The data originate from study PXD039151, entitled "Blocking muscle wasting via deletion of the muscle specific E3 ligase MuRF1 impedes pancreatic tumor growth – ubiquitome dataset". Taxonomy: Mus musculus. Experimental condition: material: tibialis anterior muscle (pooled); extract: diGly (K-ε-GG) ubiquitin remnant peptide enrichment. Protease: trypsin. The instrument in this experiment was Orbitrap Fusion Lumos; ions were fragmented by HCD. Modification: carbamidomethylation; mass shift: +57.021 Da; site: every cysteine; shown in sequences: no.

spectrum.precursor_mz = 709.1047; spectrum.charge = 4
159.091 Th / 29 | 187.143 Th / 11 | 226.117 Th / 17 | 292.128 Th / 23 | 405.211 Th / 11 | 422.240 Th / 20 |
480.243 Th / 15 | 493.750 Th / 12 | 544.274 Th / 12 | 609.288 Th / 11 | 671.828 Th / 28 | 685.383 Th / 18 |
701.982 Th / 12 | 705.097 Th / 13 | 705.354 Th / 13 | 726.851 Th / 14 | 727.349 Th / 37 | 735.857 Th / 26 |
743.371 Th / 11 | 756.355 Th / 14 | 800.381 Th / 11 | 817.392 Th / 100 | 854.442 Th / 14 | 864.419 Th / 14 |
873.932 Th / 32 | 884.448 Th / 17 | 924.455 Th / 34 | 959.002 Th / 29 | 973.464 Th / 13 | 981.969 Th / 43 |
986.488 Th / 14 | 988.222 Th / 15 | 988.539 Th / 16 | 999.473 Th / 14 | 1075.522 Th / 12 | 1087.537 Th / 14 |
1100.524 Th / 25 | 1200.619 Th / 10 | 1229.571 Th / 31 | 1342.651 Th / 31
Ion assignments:
  480.243 y4
  609.288 y5 +E
  756.355 y6 +F
  884.448 y7 +K
  999.473 y8 +D
  1100.524 y9 +T
  1229.571 y10 +E
  1342.651 y11 +L
  671.828 y11(2+)
  735.857 y12(2+) +Q
  817.392 y13(2+) +Y
  873.932 y14(2+) +L
  924.455 y15(2+) +T
  981.969 y16(2+) +D
  685.383 b6
  986.488 b8 +WD
  493.750 b8(2+)
  1087.537 b9 +T
  544.274 b9(2+)
  1200.619 b10 +L
  726.851 y12-H2O(2+)
  727.349 y12-NH3(2+)
  973.464 y16-NH3(2+)
  226.117 b2-H2O
  854.442 b7-NH3
  292.128 int. YQ
  405.211 int. LYQ
  159.091 imm W
Candidate peptides:
* DKAKELWDTLYQLETDKFEFGEK - 0.98
Mods: none | Elemental formula: C130H193N29O42 | Monoisotopic mass: 2832.3858 Da | Mass error: +1.4 ppm | Explained intensity: 79% | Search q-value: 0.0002 | Protein match: Troponin T, fast skeletal muscle (Tnnt3, Q9QZ47) | Position in protein: 212-234 | Protein's organism: Mus musculus | Measured neutral mass: 2832.390 Da